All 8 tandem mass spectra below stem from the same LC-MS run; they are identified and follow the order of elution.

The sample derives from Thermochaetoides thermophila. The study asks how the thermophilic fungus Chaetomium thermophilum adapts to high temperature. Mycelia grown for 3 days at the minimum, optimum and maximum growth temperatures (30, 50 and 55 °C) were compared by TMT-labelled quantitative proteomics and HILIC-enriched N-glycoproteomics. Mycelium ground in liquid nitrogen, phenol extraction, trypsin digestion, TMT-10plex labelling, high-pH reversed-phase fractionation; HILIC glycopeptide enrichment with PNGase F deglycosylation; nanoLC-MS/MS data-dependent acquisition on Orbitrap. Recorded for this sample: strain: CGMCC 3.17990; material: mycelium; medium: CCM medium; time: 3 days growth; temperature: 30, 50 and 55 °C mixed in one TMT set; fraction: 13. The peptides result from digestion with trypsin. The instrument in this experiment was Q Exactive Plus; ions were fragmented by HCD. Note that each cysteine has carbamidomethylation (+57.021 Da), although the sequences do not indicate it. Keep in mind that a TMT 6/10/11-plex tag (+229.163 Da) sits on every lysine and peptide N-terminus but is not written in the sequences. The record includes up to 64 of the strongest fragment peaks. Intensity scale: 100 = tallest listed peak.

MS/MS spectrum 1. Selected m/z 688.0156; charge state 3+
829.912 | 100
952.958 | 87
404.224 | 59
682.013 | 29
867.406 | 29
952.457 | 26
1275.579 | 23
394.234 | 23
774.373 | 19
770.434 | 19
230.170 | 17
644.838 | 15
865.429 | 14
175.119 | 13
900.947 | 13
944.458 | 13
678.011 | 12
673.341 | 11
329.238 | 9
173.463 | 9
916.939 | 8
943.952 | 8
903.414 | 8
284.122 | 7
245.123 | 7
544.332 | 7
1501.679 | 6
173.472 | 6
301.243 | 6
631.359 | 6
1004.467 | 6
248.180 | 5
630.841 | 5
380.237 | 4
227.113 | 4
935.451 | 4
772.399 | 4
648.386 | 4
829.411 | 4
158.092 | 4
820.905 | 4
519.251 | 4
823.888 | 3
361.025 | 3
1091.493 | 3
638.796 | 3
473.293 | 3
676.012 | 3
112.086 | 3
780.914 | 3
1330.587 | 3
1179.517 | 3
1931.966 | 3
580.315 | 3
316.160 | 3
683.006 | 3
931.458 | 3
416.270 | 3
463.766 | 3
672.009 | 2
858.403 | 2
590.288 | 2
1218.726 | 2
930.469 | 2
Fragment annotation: 175.12 y1 | 404.22 y4 | 519.25 y5 | 590.29 y6 | 774.37 y8 | 903.41 y9 | 1004.47 y10 | 1091.49 y11 | 1275.58 y13 | 823.89 y17(2+) | 867.41 y18(2+) | 329.24 b1 | 416.27 b2 | 473.29 b3 | 544.33 b4 | 631.36 b5 | 394.23 b6(2+) | 580.32 b10(2+) | 644.84 b11(2+) | 772.40 b14(2+) | 829.91 b15(2+) | 865.43 b16(2+) | 900.95 b17(2+) | 944.46 b18(2+) | 158.09 y1-NH3 | 245.12 y2-NH3 | 316.16 y3-NH3 | 1501.68 y15-NH3 | 858.40 y18-H2O(2+) | 770.43 b6-NH3 | 820.91 b15-H2O(2+) | 935.45 b18-H2O(2+) | 301.24 a1 | 682.01 parent-H2O(3+) | 284.12 int(PAD) | 112.09 imm. R-NH3 | 230.17 tag ion
Best match: VSGASRPSSTESPADAASR
Confidence: very strong, 99%
Calculated mass: 2061.0290 Da | Explained intensity: 68%

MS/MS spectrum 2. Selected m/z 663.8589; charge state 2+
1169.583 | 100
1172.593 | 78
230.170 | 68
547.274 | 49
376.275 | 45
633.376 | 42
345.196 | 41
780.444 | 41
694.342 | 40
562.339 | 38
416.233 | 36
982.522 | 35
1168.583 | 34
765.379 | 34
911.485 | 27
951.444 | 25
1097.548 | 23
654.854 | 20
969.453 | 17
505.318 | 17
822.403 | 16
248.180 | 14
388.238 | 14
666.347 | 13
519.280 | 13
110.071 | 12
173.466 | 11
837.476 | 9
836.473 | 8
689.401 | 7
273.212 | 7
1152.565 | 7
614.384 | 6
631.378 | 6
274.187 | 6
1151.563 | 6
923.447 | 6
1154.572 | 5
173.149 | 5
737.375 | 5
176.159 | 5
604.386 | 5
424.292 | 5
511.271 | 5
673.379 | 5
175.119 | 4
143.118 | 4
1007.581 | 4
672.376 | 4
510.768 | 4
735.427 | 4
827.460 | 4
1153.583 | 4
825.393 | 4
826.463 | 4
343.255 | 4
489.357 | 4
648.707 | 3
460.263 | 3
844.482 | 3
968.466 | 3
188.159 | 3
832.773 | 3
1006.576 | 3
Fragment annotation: 376.28 y1 | 505.32 y2 | 562.34 y3 | 633.38 y4 | 780.44 y5 | 911.49 y6 | 982.52 y7 | 345.20 b1 | 416.23 b2 | 547.27 b3 | 694.34 b4 | 765.38 b5 | 822.40 b6 | 951.44 b7 | 388.24 a2 | 519.28 a3 | 666.35 a4 | 923.45 a7 | 654.85 parent-H2O(2+) | 230.17 tag ion
Best match: DAMFAGEK
Confidence: very strong, 99%
Calculated mass: 1325.7055 Da | Explained intensity: 57%

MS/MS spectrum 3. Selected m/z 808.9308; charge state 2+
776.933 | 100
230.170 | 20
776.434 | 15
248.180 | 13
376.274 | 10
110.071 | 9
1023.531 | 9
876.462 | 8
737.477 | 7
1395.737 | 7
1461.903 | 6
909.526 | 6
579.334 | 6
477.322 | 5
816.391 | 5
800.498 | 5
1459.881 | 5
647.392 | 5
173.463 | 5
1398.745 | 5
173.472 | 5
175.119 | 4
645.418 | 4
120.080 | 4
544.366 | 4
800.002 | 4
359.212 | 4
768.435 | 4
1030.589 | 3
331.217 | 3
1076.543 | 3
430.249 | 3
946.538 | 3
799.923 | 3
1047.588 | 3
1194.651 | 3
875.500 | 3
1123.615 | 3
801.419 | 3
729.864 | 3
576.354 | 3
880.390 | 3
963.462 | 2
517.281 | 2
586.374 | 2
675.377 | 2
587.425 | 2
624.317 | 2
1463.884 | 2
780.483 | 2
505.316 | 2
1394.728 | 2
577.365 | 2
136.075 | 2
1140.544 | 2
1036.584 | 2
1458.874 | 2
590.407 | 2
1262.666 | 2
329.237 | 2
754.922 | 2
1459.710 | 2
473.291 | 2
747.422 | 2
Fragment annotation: 376.27 y1 | 477.32 y2 | 590.41 y3 | 737.48 y4 | 359.21 b1 | 430.25 b2 | 517.28 b3 | 880.39 b6 | 1140.54 b8 | 1036.58 y7-CH4SO | 1123.62 y8-CH4SO | 1194.65 y9-CH4SO | 816.39 b6-CH4SO | 963.46 b7-CH4SO | 1076.54 b8-CH4SO | 331.22 a1 | 776.93 parent-CH4SO(2+) | 799.92 parent-H2O(2+) | 120.08 imm. F | 230.17 tag ion
Best match: EASTM[Oxidation]DFITK
Confidence: strong, 90%
Calculated mass: 1615.8533 Da | Explained intensity: 51%
Probable second peptide in the scan: VSYPAEFHSQTAVEAAEK (3+, m/z 808.09): 505.32 y2 | 576.35 y3 | 579.33 b3 | 647.39 y4 | 747.42 b5 | 776.43 y5 | 875.50 y6 | 876.46 b6 | 946.54 y7 | 1023.53 b7 | 1047.59 y8

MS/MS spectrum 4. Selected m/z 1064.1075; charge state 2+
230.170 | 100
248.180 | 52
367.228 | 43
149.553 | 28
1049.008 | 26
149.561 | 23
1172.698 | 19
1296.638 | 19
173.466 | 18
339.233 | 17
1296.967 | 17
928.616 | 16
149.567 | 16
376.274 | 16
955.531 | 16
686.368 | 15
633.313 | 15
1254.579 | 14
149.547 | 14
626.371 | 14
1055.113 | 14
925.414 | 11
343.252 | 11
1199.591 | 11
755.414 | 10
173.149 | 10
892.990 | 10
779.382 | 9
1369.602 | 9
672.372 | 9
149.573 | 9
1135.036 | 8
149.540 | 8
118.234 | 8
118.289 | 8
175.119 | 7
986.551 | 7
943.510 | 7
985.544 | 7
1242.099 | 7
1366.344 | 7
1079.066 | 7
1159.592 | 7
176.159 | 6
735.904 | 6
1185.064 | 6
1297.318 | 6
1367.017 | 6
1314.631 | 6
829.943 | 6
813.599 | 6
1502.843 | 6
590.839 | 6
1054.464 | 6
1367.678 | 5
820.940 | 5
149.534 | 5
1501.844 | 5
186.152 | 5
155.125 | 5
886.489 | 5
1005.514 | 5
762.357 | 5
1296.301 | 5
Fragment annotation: 376.27 y1 | 626.37 y3 | 755.41 y4 | 955.53 y6 | 1199.59 y8 | 1314.63 y9 | 892.99 y11(2+) | 343.25 b1 | 813.60 b3 | 928.62 b4 | 1172.70 b6 | 1501.84 b9 | 1296.64 y9-H2O | 1055.11 parent-H2O(2+) | 230.17 tag ion | 1502.84 b9+i
Best match: ILKDEDTVESYK
Confidence: very strong, 99%
Calculated mass: 2126.2079 Da | Explained intensity: 34%

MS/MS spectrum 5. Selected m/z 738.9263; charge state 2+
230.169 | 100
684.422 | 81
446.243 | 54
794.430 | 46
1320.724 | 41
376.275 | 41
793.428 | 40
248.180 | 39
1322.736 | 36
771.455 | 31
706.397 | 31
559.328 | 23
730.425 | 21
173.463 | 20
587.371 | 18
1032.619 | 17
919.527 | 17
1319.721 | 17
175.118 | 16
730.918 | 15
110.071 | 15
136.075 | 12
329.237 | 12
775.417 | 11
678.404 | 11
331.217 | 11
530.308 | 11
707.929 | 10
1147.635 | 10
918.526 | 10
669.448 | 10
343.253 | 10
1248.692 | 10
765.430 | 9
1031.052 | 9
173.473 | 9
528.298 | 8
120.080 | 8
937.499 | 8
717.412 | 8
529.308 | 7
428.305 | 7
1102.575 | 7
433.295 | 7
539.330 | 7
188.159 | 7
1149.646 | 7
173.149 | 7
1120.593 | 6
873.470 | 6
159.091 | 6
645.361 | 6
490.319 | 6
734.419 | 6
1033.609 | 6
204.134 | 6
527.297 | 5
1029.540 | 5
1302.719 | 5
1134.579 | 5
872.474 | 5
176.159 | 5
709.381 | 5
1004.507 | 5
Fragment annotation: 376.28 y1 | 490.32 y2 | 587.37 y3 | 684.42 y4 | 771.46 y5 | 918.53 y6 | 331.22 b1 | 446.24 b2 | 559.33 b3 | 706.40 b4 | 793.43 b5 | 775.42 b5-H2O | 872.47 b6-H2O | 678.40 a4 | 765.43 a5 | 120.08 imm. F | 230.17 tag ion
Best match: TDLFSPPNK
Confidence: very strong, 99%
Calculated mass: 1475.8390 Da | Explained intensity: 47%

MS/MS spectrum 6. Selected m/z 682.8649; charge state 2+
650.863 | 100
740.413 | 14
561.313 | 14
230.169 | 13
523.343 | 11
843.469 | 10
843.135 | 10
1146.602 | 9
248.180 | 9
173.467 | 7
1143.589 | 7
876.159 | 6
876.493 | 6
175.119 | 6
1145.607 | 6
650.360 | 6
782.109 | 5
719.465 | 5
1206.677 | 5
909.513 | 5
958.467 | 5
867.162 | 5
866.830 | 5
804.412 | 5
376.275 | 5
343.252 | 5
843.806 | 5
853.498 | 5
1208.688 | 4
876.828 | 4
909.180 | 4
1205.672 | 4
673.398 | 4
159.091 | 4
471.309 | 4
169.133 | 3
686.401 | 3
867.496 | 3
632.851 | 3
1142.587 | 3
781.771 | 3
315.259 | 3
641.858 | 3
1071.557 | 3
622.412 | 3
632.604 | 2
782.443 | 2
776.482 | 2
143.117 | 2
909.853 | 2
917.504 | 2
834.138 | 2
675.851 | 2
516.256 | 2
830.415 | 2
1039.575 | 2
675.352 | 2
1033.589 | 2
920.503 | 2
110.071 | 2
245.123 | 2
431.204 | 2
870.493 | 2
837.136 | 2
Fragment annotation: 175.12 y1 | 561.31 y4 | 343.25 b1 | 471.31 b2 | 804.41 b5 | 917.50 b6 | 245.12 y2-NH3 | 431.20 y3-NH3 | 830.42 y7-CH4SO | 958.47 y8-CH4SO | 740.41 b5-CH4SO | 853.50 b6-CH4SO | 1039.58 b7-CH4SO | 315.26 a1 | 650.86 parent-CH4SO(2+) | 159.09 imm. W | 230.17 tag ion
Best match: LQAM[Oxidation]DIWSR
Confidence: strong, 90%
Calculated mass: 1363.7121 Da | Explained intensity: 48%

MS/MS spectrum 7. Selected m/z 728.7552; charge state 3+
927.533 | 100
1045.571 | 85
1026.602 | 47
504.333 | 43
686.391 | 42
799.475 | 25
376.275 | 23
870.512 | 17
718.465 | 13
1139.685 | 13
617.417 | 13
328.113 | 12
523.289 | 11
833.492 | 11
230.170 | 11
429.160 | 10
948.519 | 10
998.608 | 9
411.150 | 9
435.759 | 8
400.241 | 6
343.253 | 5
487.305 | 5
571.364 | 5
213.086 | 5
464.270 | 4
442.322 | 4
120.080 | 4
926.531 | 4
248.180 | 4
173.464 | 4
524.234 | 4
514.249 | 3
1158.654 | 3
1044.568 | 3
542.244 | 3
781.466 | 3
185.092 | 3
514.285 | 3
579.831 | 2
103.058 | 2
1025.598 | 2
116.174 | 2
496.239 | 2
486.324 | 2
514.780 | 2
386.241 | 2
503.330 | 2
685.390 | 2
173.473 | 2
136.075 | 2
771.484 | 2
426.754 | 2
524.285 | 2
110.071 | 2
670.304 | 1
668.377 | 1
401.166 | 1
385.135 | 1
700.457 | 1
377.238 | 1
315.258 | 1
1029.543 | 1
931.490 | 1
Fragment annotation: 376.28 y1 | 504.33 y2 | 617.42 y3 | 718.47 y4 | 833.49 y5 | 948.52 y6 | 1045.57 y7 | 523.29 y7(2+) | 1158.65 y8 | 579.83 y8(2+) | 343.25 b1 | 442.32 b2 | 571.36 b3 | 686.39 b4 | 799.48 b5 | 870.51 b6 | 927.53 b7 | 1026.60 b8 | 1139.69 b9 | 486.32 y2-H2O | 487.31 y2-NH3 | 700.46 y4-H2O | 931.49 y6-NH3 | 514.29 y7-H2O(2+) | 514.78 y7-NH3(2+) | 668.38 b4-H2O | 781.47 b5-H2O | 315.26 a1 | 771.48 a5 | 998.61 a8 | 185.09 int(PD-CO) | 213.09 int(PD) | 328.11 int(PDD) | 429.16 int(PDDT) | 542.24 int(PDDTI) | 670.30 int(PDDTIQ) | 230.17 tag ion
Best match: IVEDIAGVIPDDTIQK
Confidence: very strong, 99%
Calculated mass: 2183.2455 Da | Explained intensity: 87%

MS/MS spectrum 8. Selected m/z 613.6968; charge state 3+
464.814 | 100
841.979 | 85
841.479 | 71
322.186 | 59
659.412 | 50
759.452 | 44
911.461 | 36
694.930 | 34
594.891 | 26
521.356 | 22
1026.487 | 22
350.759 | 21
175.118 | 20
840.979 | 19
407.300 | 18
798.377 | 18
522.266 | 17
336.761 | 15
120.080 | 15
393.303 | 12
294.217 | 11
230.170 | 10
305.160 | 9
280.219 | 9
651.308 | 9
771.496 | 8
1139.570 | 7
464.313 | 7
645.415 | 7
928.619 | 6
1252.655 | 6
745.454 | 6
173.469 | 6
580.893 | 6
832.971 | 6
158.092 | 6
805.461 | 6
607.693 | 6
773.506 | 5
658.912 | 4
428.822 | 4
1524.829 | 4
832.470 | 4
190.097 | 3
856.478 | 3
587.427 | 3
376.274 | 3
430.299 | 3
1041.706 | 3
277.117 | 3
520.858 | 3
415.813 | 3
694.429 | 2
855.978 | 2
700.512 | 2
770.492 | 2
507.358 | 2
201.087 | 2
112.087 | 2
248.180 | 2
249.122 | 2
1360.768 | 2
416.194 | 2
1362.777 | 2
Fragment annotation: 175.12 y1 | 322.19 y2 | 522.27 y4 | 651.31 y5 | 798.38 y6 | 911.46 y7 | 1026.49 y8 | 1139.57 y9 | 1252.66 y10 | 587.43 b1 | 294.22 b1(2+) | 700.51 b2 | 350.76 b2(2+) | 407.30 b3(2+) | 928.62 b4 | 464.81 b4(2+) | 1041.71 b5 | 521.36 b5(2+) | 594.89 b6(2+) | 659.41 b7(2+) | 694.93 b8(2+) | 759.45 b9(2+) | 158.09 y1-NH3 | 305.16 y2-NH3 | 607.69 parent-H2O(3+) | 201.09 int(EA) | 249.12 int(FE-CO) | 277.12 int(FE) | 112.09 imm. R-NH3 | 120.08 imm. F | 230.17 tag ion
Best match: KLIDIFEAEFR
Confidence: very strong, 99%
Calculated mass: 1838.0708 Da | Explained intensity: 65%